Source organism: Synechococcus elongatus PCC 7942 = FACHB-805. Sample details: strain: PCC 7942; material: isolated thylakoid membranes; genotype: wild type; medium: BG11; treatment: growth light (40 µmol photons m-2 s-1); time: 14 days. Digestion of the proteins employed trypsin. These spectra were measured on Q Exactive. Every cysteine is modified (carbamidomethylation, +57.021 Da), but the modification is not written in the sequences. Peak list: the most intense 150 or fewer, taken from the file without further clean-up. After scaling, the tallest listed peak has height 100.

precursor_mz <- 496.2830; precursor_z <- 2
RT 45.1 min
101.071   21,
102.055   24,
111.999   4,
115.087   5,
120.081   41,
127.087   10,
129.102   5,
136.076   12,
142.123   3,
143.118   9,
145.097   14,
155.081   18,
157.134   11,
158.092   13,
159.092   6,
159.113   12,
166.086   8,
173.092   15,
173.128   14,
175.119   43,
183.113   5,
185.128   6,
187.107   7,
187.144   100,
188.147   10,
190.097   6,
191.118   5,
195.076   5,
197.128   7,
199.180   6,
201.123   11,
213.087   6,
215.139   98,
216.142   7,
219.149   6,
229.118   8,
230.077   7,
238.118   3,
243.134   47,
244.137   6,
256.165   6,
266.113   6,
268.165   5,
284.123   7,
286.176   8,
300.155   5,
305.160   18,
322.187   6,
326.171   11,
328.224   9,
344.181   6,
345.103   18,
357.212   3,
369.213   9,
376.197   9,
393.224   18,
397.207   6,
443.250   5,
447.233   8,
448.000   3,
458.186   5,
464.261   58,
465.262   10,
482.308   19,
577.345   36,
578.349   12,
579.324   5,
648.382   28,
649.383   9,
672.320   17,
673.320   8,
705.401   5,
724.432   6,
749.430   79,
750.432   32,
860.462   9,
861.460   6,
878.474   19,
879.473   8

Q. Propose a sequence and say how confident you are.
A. LETAIAAFR [0.99]

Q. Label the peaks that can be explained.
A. 102.055 (E immonium), 120.081 (F immonium), 145.097 (int. TA-CO), 155.081 (int. TA-H2O), 157.134 (int. AI-CO), 158.092 (y1-NH3), 173.092 (int. TA), 175.119 (y1), 185.128 (int. AI), 215.139 (a2), 216.142 (a2 13C), 243.134 (b2), 244.137 (b2 13C), 256.165 (int. AIA), 268.165 (int. TAI-H2O), 286.176 (int. TAI), 305.160 (y2-NH3), 322.187 (y2), 326.171 (b3-H2O), 344.181 (b3), 357.212 (int. TAIA), 376.197 (y3-NH3), 393.224 (y3), 397.207 (b4-H2O), 447.233 (y4-NH3), 464.261 (y4), 465.262 (y4 13C), 577.345 (y5), 578.349 (y5 13C), 648.382 (y6), 649.383 (y6 13C), 749.430 (y7), 750.432 (y7 13C), 860.462 (y8-H2O), 861.460 (y8-H2O 13C), 878.474 (y8), 879.473 (y8 13C)

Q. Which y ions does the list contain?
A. y1, y2, y3, y4, y5, y6, y7 and y8.

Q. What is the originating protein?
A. DUF4349 domain-containing protein (Synpcc7942_2241, Q31KZ8), residues 113 to 121.